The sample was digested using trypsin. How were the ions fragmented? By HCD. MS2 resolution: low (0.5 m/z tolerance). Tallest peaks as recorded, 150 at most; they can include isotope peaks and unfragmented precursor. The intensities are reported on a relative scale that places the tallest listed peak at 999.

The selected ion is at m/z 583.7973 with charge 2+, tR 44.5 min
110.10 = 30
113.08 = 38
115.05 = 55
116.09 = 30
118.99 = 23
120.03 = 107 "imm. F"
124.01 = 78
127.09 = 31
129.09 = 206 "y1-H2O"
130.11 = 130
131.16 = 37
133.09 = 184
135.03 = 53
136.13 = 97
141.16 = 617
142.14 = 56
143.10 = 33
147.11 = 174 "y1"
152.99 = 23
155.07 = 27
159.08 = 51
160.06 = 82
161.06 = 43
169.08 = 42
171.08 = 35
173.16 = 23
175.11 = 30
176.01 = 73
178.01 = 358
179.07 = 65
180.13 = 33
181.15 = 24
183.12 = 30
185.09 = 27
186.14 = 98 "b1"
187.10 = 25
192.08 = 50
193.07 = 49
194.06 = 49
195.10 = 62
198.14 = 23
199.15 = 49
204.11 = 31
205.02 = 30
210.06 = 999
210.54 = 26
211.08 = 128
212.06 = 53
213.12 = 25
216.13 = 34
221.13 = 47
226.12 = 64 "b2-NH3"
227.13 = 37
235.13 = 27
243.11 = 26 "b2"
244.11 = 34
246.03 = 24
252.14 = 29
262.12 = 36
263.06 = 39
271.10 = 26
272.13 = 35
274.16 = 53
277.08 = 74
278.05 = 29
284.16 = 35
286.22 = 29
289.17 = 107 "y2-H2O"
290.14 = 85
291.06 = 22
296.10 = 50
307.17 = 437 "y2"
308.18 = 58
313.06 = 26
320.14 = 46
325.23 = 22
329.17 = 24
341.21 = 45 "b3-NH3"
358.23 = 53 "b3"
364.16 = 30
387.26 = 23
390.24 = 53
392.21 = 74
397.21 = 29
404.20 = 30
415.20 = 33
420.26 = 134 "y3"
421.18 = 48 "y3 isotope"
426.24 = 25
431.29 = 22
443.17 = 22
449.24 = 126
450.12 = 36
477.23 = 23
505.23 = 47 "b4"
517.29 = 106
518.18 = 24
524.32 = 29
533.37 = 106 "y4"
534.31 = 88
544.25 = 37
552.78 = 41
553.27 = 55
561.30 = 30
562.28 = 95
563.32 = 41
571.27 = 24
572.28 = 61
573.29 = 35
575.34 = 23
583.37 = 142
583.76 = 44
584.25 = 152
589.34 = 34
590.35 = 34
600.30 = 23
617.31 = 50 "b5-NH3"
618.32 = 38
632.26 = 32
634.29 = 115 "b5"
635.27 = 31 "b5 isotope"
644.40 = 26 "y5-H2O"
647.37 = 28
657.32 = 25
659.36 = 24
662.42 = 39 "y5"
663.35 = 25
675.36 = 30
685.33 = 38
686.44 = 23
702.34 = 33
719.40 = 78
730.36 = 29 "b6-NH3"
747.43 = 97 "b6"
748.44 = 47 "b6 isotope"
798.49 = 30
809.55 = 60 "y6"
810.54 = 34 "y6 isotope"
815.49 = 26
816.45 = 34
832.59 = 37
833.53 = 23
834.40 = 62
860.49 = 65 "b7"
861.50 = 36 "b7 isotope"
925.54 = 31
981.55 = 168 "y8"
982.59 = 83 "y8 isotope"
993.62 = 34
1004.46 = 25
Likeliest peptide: [Carbamidomethyl]-KGDFELLC[Carbamidomethyl]K (40%) or K[Carbamidomethyl]GDFELLC[Carbamidomethyl]K (30%) or KGD[Carbamidomethyl]FELLC[Carbamidomethyl]K (10%)
The site of the modification is ambiguous.
Precursor neutral mass: 1165.580 Da